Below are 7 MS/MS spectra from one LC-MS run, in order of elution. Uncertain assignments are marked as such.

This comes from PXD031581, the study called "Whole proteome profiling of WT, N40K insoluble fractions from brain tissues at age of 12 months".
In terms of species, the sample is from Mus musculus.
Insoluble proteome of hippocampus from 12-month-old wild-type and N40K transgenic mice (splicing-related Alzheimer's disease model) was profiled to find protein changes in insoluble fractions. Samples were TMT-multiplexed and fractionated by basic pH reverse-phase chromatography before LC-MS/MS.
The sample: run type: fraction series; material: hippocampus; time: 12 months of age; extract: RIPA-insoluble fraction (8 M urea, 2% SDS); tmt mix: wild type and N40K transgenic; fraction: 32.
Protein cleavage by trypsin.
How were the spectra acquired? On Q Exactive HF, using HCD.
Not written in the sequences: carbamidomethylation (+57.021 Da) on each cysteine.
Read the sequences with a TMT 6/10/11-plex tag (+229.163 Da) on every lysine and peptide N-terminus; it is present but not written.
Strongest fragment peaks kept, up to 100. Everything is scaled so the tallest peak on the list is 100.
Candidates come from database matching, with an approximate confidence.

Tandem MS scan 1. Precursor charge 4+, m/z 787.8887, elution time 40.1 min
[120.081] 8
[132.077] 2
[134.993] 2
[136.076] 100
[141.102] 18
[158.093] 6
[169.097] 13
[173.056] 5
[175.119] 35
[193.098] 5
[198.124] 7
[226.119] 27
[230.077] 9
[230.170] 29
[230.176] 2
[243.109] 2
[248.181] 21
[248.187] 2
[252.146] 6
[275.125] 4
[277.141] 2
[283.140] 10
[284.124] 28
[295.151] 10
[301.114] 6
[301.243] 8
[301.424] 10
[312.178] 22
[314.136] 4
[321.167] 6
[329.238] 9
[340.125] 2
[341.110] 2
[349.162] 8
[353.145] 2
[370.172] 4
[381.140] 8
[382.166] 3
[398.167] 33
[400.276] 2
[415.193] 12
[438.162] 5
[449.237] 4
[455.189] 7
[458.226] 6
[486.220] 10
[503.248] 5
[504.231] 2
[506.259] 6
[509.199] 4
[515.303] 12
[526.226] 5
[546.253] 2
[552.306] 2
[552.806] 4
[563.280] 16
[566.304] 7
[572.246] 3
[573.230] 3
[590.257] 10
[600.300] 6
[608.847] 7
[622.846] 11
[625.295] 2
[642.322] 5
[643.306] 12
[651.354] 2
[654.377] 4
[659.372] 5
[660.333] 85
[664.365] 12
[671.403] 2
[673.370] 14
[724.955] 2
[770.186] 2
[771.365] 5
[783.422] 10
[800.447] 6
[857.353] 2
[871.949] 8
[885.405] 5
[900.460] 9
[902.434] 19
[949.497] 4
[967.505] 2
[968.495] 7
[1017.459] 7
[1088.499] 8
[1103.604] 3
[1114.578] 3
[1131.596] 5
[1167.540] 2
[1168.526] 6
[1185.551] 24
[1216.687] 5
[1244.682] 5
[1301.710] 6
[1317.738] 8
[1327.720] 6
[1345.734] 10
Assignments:
  175.119 y1 +R
  312.178 y2 +H
  449.237 y3 +H
  506.259 y4 +G
  563.280 y5 +G
  660.333 y6 +P
  902.434 y8 +NQ
  1017.459 y9 +D
  1088.499 y10 +A
  1185.551 y11 +P
  329.238 b1 +V
  400.276 b2 +A
  515.303 b3 +D
  671.403 b4 +R
  800.447 b5 +E
  1131.596 b8 +PSF
  566.304 b8²⁺
  1244.682 b9 +L
  622.846 b9²⁺
  1345.734 b10 +T
  673.370 b10²⁺
  871.949 b14²⁺
  900.460 b15²⁺ +G
  158.093 y1-NH3
  295.151 y2-NH3
  546.253 y5-NH3
  643.306 y6-NH3
  771.365 y7-NH3
  885.405 y8-NH3
  1167.540 y11-H2O
  1168.526 y11-NH3
  654.377 b4-NH3
  783.422 b5-NH3
  967.505 b7-NH3
  1114.578 b8-NH3
  1327.720 b10-H2O
  664.365 b10-H2O²⁺
  301.243 a1
  1103.604 a8
  1216.687 a9
  1317.738 a10
  141.102 internal PA-CO
  169.097 internal PA
  173.056 internal GN[+0.9840]
  198.124 internal PQ-CO
  226.119 internal PQ
  230.077 internal DN
  243.109 internal NQ
  275.125 internal HH
  283.140 internal PQG
  284.124 internal PAD
  301.114 internal QGN[+0.9840]
  314.136 internal EPS
  349.162 internal PGGH
  398.167 internal PQGN[+0.9840]
  455.189 internal DNQP
  486.220 internal PGGHH
  526.226 internal PADNQ
  120.081 imm. F
  136.076 imm. Y
  230.170 intact tag
Proposed peptide: VADREPSFLTPQGN[+0.9840]GYPADNQPGGHHR selected as M+1, probability 0.85; VADREPSFLTPQ[+0.9840]GNGYPADNQPGGHHR selected as M+1, probability 0.05

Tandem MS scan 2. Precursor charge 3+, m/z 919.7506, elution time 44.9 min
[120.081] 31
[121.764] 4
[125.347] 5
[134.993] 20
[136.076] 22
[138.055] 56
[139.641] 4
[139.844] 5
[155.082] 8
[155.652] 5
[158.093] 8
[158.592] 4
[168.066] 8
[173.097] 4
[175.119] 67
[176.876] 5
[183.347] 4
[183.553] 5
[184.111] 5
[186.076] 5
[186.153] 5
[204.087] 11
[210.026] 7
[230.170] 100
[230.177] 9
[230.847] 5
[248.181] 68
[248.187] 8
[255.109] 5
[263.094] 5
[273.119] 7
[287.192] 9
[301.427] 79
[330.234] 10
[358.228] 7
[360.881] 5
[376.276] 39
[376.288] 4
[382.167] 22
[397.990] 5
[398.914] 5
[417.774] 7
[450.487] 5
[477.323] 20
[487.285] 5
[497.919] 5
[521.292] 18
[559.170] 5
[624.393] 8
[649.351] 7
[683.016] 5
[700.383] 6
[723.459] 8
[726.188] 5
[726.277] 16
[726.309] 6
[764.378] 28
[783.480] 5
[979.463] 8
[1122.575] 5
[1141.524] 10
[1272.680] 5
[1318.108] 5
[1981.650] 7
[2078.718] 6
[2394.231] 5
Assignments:
  175.119 y1 +R
  1141.524 y11
  287.192 b1 +G
  358.228 b2 +A
  521.292 b3 +Y
  649.351 b4 +Q
  764.378 b5 +D
  158.093 y1-NH3
  273.119 y2-NH3
  330.234 a2
  120.081 imm. F
  136.076 imm. Y
  230.170 intact tag
Proposed peptide: GAYQDFNGM[+15.9949]DRDYGPGSYGGLDR selected as M+1, probability 0.65; GAYQDFNGMDRDYGP[+15.9949]GSYGGLDR selected as M+1, probability 0.15
Too few site-determining ions to place the modification firmly.

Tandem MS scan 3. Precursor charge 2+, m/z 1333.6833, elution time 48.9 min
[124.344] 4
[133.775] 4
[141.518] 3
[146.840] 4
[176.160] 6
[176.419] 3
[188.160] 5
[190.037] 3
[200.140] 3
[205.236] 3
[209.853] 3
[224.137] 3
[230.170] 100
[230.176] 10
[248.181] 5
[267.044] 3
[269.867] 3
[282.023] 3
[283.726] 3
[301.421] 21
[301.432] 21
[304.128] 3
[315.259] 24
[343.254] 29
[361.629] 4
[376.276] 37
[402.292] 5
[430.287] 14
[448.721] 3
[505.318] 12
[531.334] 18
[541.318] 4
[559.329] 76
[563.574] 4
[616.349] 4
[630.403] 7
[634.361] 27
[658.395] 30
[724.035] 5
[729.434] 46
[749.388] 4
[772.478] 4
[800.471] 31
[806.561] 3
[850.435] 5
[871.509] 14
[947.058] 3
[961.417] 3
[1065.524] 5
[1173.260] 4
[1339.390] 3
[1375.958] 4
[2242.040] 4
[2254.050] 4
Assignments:
  376.276 y1 +K
  505.318 y2 +E
  634.361 y3 +E
  749.388 y4 +D
  850.435 y5 +T
  1065.524 y7 +NT
  343.254 b1 +L
  430.287 b2 +S
  559.329 b3 +E
  658.395 b4 +V
  729.434 b5 +A
  800.471 b6 +A
  871.509 b7 +A
  616.349 y3-H2O
  541.318 b3-H2O
  315.259 a1
  402.292 a2
  531.334 a3
  630.403 a4
  772.478 a6
  230.170 intact tag
Proposed peptide: LSEVAAAGTSVQEQNTTDEEK selected as M+1, probability 0.95

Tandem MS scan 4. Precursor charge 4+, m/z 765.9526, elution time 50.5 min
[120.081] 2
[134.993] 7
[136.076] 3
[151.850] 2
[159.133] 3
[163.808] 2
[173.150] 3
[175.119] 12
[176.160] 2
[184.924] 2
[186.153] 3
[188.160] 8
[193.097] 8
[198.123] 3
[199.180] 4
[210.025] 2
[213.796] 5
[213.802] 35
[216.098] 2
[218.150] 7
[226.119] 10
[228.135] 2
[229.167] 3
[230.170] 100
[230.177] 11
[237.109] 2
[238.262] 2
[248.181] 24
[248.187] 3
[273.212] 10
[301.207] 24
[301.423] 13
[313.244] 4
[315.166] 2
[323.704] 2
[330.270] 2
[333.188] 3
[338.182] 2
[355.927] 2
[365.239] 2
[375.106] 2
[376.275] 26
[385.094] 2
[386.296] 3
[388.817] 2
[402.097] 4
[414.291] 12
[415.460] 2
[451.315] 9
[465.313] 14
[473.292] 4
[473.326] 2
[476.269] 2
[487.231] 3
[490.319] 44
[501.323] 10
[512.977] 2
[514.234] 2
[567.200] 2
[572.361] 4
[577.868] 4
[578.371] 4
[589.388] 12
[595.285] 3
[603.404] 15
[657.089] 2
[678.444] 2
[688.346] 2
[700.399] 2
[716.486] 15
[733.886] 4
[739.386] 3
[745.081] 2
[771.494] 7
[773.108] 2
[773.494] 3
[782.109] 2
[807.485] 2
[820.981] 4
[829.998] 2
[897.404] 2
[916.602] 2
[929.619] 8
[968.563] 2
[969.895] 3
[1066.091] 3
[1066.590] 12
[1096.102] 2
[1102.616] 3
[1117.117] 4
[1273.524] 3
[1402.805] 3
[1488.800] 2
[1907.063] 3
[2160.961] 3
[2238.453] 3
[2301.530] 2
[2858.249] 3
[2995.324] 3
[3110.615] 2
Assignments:
  376.275 y1 +K
  490.319 y2 +N
  603.404 y3 +I
  716.486 y4 +L
  916.602 y6 +SI
  1402.805 y11
  1066.091 y17²⁺
  301.207 b1 +A
  414.291 b2 +I
  501.323 b3 +S
  572.361 b4 +A
  929.619 b5 +K
  465.313 b5²⁺
  577.868 b7²⁺ +PQ
  782.109 b18³⁺
  473.292 y2-NH3
  820.981 b11-NH3²⁺
  273.212 a1
  386.296 a2
  473.326 a3
  136.076 imm. Y
  230.170 intact tag
  578.371 b7²⁺ iso1
  1066.590 y17²⁺ iso1
Proposed peptide: AISAKPQPYSRPQSSSSILINK selected as M+1, probability 0.98

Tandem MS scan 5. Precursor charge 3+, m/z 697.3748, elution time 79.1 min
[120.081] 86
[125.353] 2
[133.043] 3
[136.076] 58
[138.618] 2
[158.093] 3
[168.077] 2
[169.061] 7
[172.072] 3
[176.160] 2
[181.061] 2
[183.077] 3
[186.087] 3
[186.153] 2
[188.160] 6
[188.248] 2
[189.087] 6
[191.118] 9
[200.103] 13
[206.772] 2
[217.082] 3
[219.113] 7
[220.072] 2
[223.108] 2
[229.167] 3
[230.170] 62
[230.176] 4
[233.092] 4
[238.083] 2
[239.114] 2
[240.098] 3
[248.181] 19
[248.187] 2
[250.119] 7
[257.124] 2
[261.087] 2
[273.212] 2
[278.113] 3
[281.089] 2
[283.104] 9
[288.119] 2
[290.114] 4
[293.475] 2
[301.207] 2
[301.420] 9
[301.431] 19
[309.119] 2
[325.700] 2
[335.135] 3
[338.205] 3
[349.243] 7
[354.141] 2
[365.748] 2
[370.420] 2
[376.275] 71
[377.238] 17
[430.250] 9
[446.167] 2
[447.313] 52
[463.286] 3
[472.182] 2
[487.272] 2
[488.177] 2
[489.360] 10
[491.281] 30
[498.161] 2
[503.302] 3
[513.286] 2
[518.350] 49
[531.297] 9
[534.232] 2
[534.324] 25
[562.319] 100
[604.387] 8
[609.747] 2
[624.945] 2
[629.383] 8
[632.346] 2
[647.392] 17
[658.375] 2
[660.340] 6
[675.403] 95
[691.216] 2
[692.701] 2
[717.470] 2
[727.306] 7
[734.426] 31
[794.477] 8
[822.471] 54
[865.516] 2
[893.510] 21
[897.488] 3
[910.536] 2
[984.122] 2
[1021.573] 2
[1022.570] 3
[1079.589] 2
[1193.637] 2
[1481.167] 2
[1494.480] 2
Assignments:
  376.275 y1 +K
  447.313 y2 +A
  518.350 y3 +A
  647.392 y4 +E
  734.426 y5 +S
  897.488 y6 +Y
  377.238 b1 +F
  491.281 b2 +N
  562.319 b3 +A
  675.403 b4 +L
  822.471 b5 +F
  893.510 b6 +A
  1021.573 b7 +Q
  629.383 y4-H2O
  658.375 b4-NH3
  349.243 a1
  463.286 a2
  534.324 a3
  794.477 a5
  865.516 a6
  158.093 internal NA-CO
  172.072 internal GN
  186.087 internal NA
  189.087 internal SE-CO
  191.118 internal FA-CO
  200.103 internal AQ
  217.082 internal SE
  219.113 internal FA
  250.119 internal NY-CO
  257.124 internal AQG
  278.113 internal NY
  288.119 internal SEA
  335.135 internal GNY
  120.081 imm. F
  136.076 imm. Y
  230.170 intact tag
  1022.570 b7 iso1
Proposed peptide: FNALFAQGNYSEAAK selected as M+1, probability 0.70; FNALFAQGN[+0.9840]YSEAAK, probability 0.15

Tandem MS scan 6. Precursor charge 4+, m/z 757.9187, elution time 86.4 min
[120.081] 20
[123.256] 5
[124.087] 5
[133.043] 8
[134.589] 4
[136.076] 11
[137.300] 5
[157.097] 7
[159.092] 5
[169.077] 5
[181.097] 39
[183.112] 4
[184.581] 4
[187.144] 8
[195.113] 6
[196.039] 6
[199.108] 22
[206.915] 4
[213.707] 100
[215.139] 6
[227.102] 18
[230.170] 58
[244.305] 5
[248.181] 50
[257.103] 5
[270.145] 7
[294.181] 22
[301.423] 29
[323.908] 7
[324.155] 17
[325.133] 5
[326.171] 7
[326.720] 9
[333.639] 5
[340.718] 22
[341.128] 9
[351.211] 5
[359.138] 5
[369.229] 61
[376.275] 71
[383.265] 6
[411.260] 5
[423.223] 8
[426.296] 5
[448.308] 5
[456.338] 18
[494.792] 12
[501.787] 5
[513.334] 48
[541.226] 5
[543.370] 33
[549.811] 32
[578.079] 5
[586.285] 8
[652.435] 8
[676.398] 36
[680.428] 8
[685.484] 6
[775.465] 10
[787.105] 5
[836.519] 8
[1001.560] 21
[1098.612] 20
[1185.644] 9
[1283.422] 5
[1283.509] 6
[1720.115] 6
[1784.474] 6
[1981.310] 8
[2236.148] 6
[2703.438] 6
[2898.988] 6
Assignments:
  376.275 y1 +K
  513.334 y2 +H
  676.398 y3 +Y
  775.465 y4 +V
  1001.560 y6 +PE
  1098.612 y7 +P
  549.811 y7²⁺
  1185.644 y8 +S
  456.338 b2 +LL
  543.370 b3 +S
  680.428 b4 +H
  340.718 b4²⁺
  369.229 b5²⁺ +G
  836.519 b6 +V
  652.435 a4
  157.097 internal GV
  181.097 internal PT-H2O
  187.144 internal TL-CO
  195.113 internal PP
  199.108 internal PT
  215.139 internal TL
  227.102 internal PE
  324.155 internal PPE
  326.171 internal PEV
  341.128 internal CPT-H2O
  359.138 internal CPT
  411.260 internal PTLV
  423.223 internal PPEV
  586.285 internal PPEVY
  120.081 imm. F
  133.043 imm. C(cam)
  136.076 imm. Y
  230.170 intact tag
Proposed peptide: LLSHGVTSFCPTLVTSPPEVYHK selected as M+1, probability 0.99

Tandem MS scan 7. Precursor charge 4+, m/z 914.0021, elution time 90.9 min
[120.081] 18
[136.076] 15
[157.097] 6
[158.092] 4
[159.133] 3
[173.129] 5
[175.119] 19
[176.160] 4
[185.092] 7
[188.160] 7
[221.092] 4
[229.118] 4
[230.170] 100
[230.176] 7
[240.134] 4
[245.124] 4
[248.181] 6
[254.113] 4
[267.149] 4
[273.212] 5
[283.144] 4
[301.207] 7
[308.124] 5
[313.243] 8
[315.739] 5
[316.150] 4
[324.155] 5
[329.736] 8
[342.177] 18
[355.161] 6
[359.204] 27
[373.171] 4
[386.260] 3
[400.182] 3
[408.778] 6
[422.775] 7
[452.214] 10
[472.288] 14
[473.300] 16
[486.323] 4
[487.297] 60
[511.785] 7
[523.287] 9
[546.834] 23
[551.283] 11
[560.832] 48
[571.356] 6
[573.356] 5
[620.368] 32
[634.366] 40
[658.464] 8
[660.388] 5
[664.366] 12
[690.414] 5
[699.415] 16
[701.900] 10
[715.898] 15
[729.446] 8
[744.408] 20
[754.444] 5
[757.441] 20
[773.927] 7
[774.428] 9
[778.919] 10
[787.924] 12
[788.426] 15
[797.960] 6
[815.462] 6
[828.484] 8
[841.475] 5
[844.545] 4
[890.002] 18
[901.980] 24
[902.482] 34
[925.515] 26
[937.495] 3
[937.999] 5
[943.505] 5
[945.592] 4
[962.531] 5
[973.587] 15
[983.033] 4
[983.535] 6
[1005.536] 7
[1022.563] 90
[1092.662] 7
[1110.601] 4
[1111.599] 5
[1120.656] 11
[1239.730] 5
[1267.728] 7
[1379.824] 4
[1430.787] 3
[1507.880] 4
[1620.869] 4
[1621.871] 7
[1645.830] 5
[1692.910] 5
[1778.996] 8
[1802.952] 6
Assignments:
  175.119 y1 +R
  359.204 y3 +PS
  472.288 y4 +L
  571.356 y5 +V
  699.415 y6 +Q
  925.515 y8 +PE
  1022.563 y9 +P
  511.785 y9²⁺
  1379.824 y10 +K
  690.414 y10²⁺
  1507.880 y12 +GA
  754.444 y12²⁺
  797.960 y13²⁺ +S
  841.475 y14²⁺ +S
  1778.996 y15 +P
  890.002 y15²⁺
  983.033 y17²⁺ +DA
  1111.599 y20²⁺ +GSL
  301.207 b1 +A
  658.464 b2 +K
  329.736 b2²⁺
  844.545 b3 +W
  422.775 b3²⁺
  973.587 b4 +E
  487.297 b4²⁺
  1120.656 b5 +F
  560.832 b5²⁺
  1267.728 b6 +F
  634.366 b6²⁺
  1430.787 b7 +Y
  715.898 b7²⁺
  744.408 b8²⁺ +G
  787.924 b9²⁺ +S
  1802.952 b11 +LD
  901.980 b11²⁺
  937.495 b12²⁺ +A
  158.092 y1-NH3
  245.124 y2-NH3
  342.177 y3-NH3
  1005.536 y9-NH3
  778.919 b9-H2O²⁺
  273.212 a1
  945.592 a4
  1092.662 a5
  1239.730 a6
  157.097 internal PS-CO
  185.092 internal PS
  221.092 internal YG
  229.118 internal LD
  308.124 internal YGS
  316.150 internal SLD
  324.155 internal PPE
  355.161 internal PEQ
  373.171 internal GSLD
  400.182 internal PSSGA
  452.214 internal PPEQ
  486.323 internal GAK
  551.283 internal PPEQV
  573.356 internal SGAK
  664.366 internal PPEQVL
  757.441 internal PSSGAK
  120.081 imm. F
  136.076 imm. Y
  230.170 intact tag
  788.426 b9²⁺ iso1
  902.482 b11²⁺ iso1
  937.999 b12²⁺ iso1
  983.535 y17²⁺ iso1
Proposed peptide: AKWEFFYGSLDAPSSGAKPPEQVLPSR selected as M+1, probability 0.99